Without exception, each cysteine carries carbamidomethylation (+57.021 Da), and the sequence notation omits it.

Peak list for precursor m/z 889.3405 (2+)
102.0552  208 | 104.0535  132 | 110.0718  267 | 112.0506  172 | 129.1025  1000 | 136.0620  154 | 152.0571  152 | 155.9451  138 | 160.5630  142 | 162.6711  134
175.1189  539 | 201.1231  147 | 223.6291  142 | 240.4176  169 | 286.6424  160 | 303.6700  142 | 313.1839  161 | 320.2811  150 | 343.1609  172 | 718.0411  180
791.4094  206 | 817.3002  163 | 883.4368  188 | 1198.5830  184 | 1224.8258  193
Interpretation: unidentified

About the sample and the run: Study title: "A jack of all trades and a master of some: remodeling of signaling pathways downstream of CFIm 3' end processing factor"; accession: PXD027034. The sample was prepared from Homo sapiens. Sample details: material: cultured cells (cell line). Acquired on Q Exactive HF.